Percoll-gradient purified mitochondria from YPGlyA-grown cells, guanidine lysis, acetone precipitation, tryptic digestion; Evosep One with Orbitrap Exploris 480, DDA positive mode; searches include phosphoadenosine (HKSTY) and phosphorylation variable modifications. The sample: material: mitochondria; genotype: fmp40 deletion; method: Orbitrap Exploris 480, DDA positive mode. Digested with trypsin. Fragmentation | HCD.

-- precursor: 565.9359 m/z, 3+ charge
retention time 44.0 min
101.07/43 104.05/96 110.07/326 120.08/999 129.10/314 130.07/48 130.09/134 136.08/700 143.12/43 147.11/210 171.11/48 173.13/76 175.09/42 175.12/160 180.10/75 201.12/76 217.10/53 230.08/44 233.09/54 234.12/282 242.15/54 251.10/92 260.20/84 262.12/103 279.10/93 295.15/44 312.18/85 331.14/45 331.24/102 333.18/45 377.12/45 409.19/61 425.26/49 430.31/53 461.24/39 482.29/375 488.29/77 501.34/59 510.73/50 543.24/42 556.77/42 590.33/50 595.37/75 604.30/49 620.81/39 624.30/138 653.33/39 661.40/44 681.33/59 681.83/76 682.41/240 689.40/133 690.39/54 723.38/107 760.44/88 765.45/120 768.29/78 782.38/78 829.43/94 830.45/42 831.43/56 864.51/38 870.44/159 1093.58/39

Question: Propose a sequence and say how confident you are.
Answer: YDLM(+15.99)NDVM(+15.99)SLGIHR
Est. probability: 99%

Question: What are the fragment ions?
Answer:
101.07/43 [unknown] 104.05/96 [imm. M] 110.07/326 [imm. H] 120.08/999 [unknown] 129.10/314 [unknown] 130.07/48 [unknown] 130.09/134 [unknown] 136.08/700 [imm. Y] 143.12/43 [unknown] 147.11/210 [unknown] 171.11/48 [unknown] 173.13/76 [unknown] 175.09/42 [unknown] 175.12/160 [y1] 180.10/75 [unknown] 201.12/76 [unknown] 217.10/53 [unknown] 230.08/44 [unknown] 233.09/54 [unknown] 234.12/282 [unknown] 242.15/54 [unknown] 251.10/92 [a2] 260.20/84 [unknown] 262.12/103 [unknown] 279.10/93 [b2] 295.15/44 [y2-NH3] 312.18/85 [y2] 331.14/45 [unknown] 331.24/102 [unknown] 333.18/45 [unknown] 377.12/45 [internal M(+15.99)ND] 409.19/61 [unknown] 425.26/49 [y3] 430.31/53 [unknown] 461.24/39 [unknown] 482.29/375 [y4] 488.29/77 [unknown] 501.34/59 [unknown] 510.73/50 [unknown] 543.24/42 [unknown] 556.77/42 [unknown] 590.33/50 [unknown] 595.37/75 [y5] 604.30/49 [unknown] 620.81/39 [unknown] 624.30/138 [unknown] 653.33/39 [unknown] 661.40/44 [unknown] 681.33/59 [unknown] 681.83/76 [unknown] 682.41/240 [y6] 689.40/133 [unknown] 690.39/54 [unknown] 723.38/107 [unknown] 760.44/88 [unknown] 765.45/120 [y7-CH4SO] 768.29/78 [b6] 782.38/78 [unknown] 829.43/94 [unknown] 830.45/42 [unknown] 831.43/56 [unknown] 864.51/38 [y8-CH4SO] 870.44/159 [unknown] 1093.58/39 [y10-CH4SO]
Probable co-eluting peptide: KINFSVFPGHQGGPHNHTIGAMAVALK (5+), giving y1 147.11, y2 260.20, y3 331.24, y4 430.31, y5 501.34, b5 590.33, y8 760.44